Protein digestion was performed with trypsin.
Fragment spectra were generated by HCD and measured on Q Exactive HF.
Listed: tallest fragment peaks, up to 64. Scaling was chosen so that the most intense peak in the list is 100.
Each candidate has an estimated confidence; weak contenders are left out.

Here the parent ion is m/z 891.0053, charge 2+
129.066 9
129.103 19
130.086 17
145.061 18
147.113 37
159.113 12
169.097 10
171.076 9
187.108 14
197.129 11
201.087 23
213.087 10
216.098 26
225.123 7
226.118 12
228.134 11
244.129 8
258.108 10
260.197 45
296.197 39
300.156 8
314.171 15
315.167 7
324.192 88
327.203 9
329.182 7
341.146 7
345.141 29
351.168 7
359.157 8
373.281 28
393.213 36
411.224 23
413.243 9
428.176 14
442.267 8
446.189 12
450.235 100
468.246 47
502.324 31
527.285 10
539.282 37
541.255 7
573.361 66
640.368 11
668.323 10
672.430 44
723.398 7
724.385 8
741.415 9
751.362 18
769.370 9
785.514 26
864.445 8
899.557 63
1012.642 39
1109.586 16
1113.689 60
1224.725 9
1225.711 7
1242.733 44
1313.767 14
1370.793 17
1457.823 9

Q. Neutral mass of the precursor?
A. 1779.996 Da = 2 × (m/z − 1.00728).

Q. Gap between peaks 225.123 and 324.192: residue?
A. The separation is 99.069, consistent with valine (V) at residue mass 99.068.

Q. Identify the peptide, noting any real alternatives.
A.
1. (pyro)-QLVSGAETLNLVAEILK (confidence 99%)

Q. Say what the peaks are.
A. 129.066 (int GA), 129.103 (y(1)-H2O), 130.086 (y(1)-NH3), 145.061 (int SG), 147.113 (y(1)), 159.113 (int VS-CO), 169.097 (int VS-H2O), 187.108 (int VS), 197.129 (a(2)), 201.087 (int AE), 216.098 (int SGA), 225.123 (b(2)), 226.118 (int VSG-H2O), 228.134 (int LN), 244.129 (int VSG), 258.108 (int GAE), 260.197 (y(2)), 296.197 (a(3)), 300.156 (int VAE), 314.171 (int AEI), 315.167 (int VSGA), 324.192 (b(3)), 327.203 (int NLV), 329.182 (int TLN), 345.141 (int SGAE), 359.157 (int GAET), 373.281 (y(3)), 393.213 (b(4)-H2O), 411.224 (b(4)), 413.243 (int LVAE), 442.267 (int TLNL), 450.235 (b(5)-H2O), 468.246 (b(5)), 502.324 (y(4)), 539.282 (b(6)), 573.361 (y(5)), 668.323 (b(7)), 672.430 (y(6)), 751.362 (b(8)-H2O), 769.370 (b(8)), 785.514 (y(7)), 864.445 (b(9)-H2O), 899.557 (y(8)), 1012.642 (y(9)), 1109.586 (b(11)), 1113.689 (y(10)), 1224.725 (y(11)-H2O), 1225.711 (y(11)-NH3), 1242.733 (y(11)), 1313.767 (y(12)), 1370.793 (y(13)), 1457.823 (y(14))

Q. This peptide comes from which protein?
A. Endosome-associated-trafficking regulator 1 (ENTR1, Q96C92), residues 404 to 420.

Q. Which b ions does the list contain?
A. b2, b3, b4, b5, b6, b7, b8 and b11.